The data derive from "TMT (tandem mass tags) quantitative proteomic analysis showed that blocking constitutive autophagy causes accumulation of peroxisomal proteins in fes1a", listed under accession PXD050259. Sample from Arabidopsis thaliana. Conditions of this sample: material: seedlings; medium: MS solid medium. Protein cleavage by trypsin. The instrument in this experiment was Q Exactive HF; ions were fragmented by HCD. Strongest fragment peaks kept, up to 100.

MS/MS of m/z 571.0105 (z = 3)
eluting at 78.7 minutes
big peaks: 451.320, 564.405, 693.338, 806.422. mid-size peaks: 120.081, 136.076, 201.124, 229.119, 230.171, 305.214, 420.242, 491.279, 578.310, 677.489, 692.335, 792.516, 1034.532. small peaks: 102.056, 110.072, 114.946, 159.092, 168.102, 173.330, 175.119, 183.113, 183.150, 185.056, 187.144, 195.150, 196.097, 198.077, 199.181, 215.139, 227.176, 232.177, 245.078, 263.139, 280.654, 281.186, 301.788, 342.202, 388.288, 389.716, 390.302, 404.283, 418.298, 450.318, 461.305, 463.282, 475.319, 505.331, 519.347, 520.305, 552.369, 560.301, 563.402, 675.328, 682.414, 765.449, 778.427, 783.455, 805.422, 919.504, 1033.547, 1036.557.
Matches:
  [+304.2071]-DASDILDILK[+304.2071] [confident, 99%]
PTMs: a TMTpro tag on the N-terminus and a TMTpro tag on K10; Monoisotopic mass: 1710.0060 Da; Intensity explained: 75%; Bonds covered: 9 of 9; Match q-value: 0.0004
Ion assignments:
- y1, 451.320
- y2, 564.405
- y3, 677.489
- y4, 792.516
- b1, 420.242
- b2, 491.279
- b3, 578.310
- b4, 693.338
- b5, 806.422
- b6, 919.504
- b7, 1034.532
- b3-18, 560.301
- b4-18, 675.328
- a2, 463.282
- a5, 778.427
- internal IL-28, 199.181
- internal DI-28, 201.124
- internal IL, 227.176
- internal DI, 229.119
- internal DIL, 342.202
- cleaved tag, 305.214